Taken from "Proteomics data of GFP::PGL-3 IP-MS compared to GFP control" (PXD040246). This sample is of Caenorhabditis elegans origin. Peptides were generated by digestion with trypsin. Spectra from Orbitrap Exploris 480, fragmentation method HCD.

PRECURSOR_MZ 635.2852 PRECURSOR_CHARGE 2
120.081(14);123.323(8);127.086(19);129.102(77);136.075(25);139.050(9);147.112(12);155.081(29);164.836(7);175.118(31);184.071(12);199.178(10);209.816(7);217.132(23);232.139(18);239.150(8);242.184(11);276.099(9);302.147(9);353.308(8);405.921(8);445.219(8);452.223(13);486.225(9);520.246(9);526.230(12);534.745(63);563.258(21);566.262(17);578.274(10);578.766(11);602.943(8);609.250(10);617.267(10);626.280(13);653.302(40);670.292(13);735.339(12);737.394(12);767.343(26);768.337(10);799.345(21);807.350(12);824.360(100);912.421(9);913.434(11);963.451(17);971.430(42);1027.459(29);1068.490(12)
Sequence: GSGPFGNSNGYGR
Conf.: very high, 99%
Modified residues: none; Cleavages seen: 10 of 12; Protein: RRM domain-containing protein (sup-26, D5MCR3); Residues: 117-129; Protein's organism: Caenorhabditis elegans; Precursor neutral mass: 1268.556 Da
Fragment matches:
m/z 120.081: imm. F
m/z 127.086: int GP-CO
m/z 136.075: imm. Y
m/z 155.081: int GP
m/z 175.118: y1
m/z 184.071: b3-H2O
m/z 232.139: y2
m/z 302.147: int GPF
m/z 452.223: y4
m/z 486.225: y9^2+
m/z 526.230: y10-NH3^2+
m/z 534.745: y10^2+
m/z 563.258: y11^2+
m/z 566.262: y5
m/z 617.267: b7
m/z 626.280: parent-H2O^2+
m/z 653.302: y6
m/z 767.343: y7
m/z 824.360: y8
m/z 971.430: y9
m/z 1068.490: y10